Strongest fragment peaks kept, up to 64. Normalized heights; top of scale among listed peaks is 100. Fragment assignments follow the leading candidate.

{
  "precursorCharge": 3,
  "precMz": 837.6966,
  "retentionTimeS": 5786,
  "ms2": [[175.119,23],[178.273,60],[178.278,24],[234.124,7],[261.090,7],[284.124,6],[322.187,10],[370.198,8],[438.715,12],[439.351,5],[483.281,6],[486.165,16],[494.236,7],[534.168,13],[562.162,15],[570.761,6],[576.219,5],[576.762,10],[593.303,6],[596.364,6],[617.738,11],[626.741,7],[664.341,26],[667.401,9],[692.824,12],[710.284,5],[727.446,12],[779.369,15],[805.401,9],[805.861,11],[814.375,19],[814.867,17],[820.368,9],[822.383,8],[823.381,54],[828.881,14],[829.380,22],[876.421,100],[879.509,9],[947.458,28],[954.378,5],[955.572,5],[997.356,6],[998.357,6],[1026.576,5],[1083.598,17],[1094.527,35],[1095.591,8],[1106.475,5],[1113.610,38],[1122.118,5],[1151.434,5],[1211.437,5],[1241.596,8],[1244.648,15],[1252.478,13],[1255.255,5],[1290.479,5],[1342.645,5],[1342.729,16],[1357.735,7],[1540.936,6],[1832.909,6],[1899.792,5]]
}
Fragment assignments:
  175.119 y1+
  261.090 b2+
  284.124 internal APD
  438.715 y8++
  494.236 y4+
  593.303 y5+
  664.341 y6+
  710.284 b7+
  779.369 y7+
  876.421 y8+
  947.458 y9+
  997.356 b10+
  998.357 b10+ M+1
  1094.527 y10+
  1151.434 b12-H2O+
  1241.596 y11+
  1252.478 b13-H2O+
  1342.645 y12+
Matches: {"MEGSTGFDGDATTFFAPDAVFGDR": "99%"}
Modified residues: none
Share of listed intensity explained: 36%
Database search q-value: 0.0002
Organism: Saccharomyces cerevisiae
Residues the ladder does not order: M1-E2, G3-F7, D8-D10, A11-T12, F21-D23

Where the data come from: Species: Saccharomyces cerevisiae. The sample: run type: fraction series; material: purified MCM2-7 double hexamer-Sld3/Sld7 protein complex; treatment: BS3 crosslinking; dose: 5 mM BS3; extract: tryptic peptides, size exclusion enriched crosslinked peptides; fraction: SEC fraction 10. The enzyme used for digestion was trypsin. Acquired on Orbitrap Fusion Lumos.